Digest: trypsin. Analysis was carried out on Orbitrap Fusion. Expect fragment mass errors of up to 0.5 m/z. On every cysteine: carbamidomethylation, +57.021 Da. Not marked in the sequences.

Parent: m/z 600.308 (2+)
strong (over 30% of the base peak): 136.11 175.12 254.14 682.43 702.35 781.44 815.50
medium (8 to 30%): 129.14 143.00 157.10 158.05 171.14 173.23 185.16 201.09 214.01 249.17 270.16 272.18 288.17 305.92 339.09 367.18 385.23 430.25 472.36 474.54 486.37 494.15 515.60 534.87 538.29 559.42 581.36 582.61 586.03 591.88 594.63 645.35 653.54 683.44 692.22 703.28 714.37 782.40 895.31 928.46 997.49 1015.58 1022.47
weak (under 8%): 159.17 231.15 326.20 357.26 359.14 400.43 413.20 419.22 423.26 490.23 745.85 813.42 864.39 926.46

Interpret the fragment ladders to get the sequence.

The neutral mass is 1198.601 Da for the 2+ precursor at m/z 600.308.

y ions, from the C-terminus, starting at water plus a proton (19.018):
y1 175.12: +156.10 = R
y3 423.26: +248.14 = possibly F + T, or M(+15.99) + T
y4 494.15: +70.89 = A
y5 581.36: +87.21 = S
y6 682.43: +101.07 = T
y7 781.44: +99.01 = V
y8 928.46: +147.02 = tentatively F, or M(+15.99)
Step from the last y ion to MH+: 271.15 = possibly D + R

b series, N-terminal residue first, counted from a proton (1.007):
b2 171.14: +170.13 = possibly A + V, or G + L/I
b3 272.18: +101.04 = T
b4 419.22: +147.04 = tentatively F, or M(+15.99)

Result: [170.13]T[147.04]VTSA[248.14]R, incomplete where a mass is shown.

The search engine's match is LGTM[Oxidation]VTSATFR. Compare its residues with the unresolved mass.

- LG: calculated 170.106, observed 170.13
- M[Oxidation]: calculated 147.035, observed 147.04
- TF: calculated 248.116, observed 248.14
The whole peptide comes to 1198.602 Da, against 1198.601 measured.

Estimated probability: 99%
Explained peaks: 175.12 = y1; 423.26 = y3; 494.15 = y4; 581.36 = y5; 682.43 = y6; 781.44 = y7; 928.46 = y8; 171.14 = b2; 272.18 = b3; 419.22 = b4; 157.10 = y1-H2O; 254.14 = b3-H2O; 490.23 = a5; 997.49 = a10; 683.44 = y6 iso1; 782.40 = y7 iso1